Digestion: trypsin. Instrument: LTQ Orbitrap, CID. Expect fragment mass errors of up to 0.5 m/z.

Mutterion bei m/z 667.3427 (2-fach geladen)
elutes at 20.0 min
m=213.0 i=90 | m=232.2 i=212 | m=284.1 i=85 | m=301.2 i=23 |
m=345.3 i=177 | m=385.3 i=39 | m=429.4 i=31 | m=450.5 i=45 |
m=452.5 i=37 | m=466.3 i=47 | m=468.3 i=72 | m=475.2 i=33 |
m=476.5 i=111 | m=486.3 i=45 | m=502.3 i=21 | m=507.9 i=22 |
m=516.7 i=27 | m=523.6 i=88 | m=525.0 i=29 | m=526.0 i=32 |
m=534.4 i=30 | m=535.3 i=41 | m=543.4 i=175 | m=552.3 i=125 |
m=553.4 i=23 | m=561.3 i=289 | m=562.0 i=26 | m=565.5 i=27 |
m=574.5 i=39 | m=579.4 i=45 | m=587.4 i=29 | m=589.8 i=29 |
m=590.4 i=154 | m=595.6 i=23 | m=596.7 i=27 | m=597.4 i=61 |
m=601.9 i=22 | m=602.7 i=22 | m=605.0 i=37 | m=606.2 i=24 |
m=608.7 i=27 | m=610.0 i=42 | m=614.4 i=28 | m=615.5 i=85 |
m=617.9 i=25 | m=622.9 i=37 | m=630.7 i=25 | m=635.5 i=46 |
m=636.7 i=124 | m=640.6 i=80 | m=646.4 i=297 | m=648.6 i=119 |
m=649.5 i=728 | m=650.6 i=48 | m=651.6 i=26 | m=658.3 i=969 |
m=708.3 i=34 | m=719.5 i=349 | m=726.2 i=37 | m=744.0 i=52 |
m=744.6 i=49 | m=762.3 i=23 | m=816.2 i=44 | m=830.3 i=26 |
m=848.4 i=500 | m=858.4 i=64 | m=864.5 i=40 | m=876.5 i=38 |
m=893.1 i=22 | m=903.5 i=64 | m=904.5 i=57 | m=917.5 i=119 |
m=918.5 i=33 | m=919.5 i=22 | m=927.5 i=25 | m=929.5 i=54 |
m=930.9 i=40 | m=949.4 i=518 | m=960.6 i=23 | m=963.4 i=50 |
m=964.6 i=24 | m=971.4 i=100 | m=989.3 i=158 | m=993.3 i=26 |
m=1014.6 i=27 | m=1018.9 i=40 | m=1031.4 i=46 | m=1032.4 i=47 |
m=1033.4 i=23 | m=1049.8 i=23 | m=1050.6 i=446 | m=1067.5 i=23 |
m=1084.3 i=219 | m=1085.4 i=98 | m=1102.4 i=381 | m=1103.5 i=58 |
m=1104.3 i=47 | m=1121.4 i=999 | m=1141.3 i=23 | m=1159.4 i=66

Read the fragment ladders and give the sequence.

The precursor ion (m/z 667.3427, charge 2+) has a neutral mass of 1332.671 Da.

Start at 19.018 (water plus a proton) and follow the y series from the C-terminus:
y2 232.2: +213.2 = a mass that would fit G + R, or N + V
y3 345.3: +113.1 = L/I
y4 476.5: +131.2 = M
y5 590.4: +113.9 = N
y6 719.5: +129.1 = E
y7 848.4: +128.9 = E
y8 949.4: +101.0 = T
y9 1050.6: +101.2 = T
y10 1121.4: +70.8 = A
Step from the last y ion to MH+: 212.3 = a mass that would fit D + P, or L/I + V

b series from the N-terminal end, starting value H+ (1.007):
b2 213.0: +212.0 = a mass that would fit D + P, or L/I + V
b3 284.1: +71.1 = A
b4 385.3: +101.2 = T
b5 486.3: +101.0 = T
b6 615.5: +129.2 = E
b8 858.4: +242.9 = a mass that would fit D + K/Q, or E + N, or G + W, or R + S
b9 989.3: +130.9 = M
b10 1102.4: +113.1 = L/I
Taking water and the last b ion from MH+ leaves 213.3 = a mass that would fit G + R, or N + V

These singly charged ions give only part of the sequence: <212.0>ATTEENML<213.2>. I and L are not distinguished.

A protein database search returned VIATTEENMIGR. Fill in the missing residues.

The gap of 212.0 is VI, calculated 212.152.
The gap of 213.2 is GR, calculated 213.123.
The peptide's calculated mass is 1332.671 Da.

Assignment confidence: 0.99
Peaks accounted for:
ion	m/z
b2	213.0
y2	232.2
b3	284.1
y3	345.3
b4	385.3
b5-H2O	468.3
y4	476.5
b5	486.3
y10-H2O^2	552.3
y10^2	561.3
y5	590.4
b6-H2O	597.4
b6	615.5
prec-H2O^2	658.3
y6	719.5
y7	848.4
b8	858.4
y8	949.4
b9-H2O	971.4
b9	989.3
y9	1050.6
b10	1102.4
y10	1121.4